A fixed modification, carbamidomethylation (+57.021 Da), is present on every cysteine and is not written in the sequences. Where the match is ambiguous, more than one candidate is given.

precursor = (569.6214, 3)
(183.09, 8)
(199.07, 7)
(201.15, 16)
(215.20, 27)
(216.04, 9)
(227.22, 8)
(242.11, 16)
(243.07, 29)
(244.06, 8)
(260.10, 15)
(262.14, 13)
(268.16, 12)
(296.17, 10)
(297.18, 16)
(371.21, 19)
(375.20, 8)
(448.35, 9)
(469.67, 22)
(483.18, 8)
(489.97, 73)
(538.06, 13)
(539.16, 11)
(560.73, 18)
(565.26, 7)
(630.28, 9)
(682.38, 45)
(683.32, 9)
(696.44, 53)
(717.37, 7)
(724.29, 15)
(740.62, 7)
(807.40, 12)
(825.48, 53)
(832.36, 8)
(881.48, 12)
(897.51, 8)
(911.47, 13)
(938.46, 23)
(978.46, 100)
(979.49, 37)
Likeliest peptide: LEQSTAVPAQPHWDK
Confidence: confident, 99%
Precursor mass error: -0.0 ppm
Bonds covered: 9 of 14
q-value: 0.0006
Protein match: Presequence protease, mitochondrial (Pitrm1, Q8K411)
Location: 291-305
Taxon: Mus musculus
Stretches of unproven order: L1-E2, S4-A6, P11-H12, D14-K15
Peak annotations:
978.46 → y8+
489.97 → y8++
682.38 → y5+
979.49 → y8+ 13C
243.07 → b2+
215.20 → a2+
371.21 → b3+
262.14 → y2+
881.48 → y7+
630.28 → b6+
683.32 → y5+ 13C
448.35 → y3+
897.51 → b9+

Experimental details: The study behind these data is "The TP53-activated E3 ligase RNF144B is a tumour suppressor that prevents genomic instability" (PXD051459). The specimen is from Mus musculus. Sample conditions: material: oncogene-expressing (E1A, HRas G12V) mouse embryonic fibroblasts; genotype: control shRNA (Renilla); medium: DMEM with 10% FBS. The sample was digested using trypsin. These are HCD spectra acquired on Orbitrap Eclipse. Fragment m/z values are accurate only to about 0.5.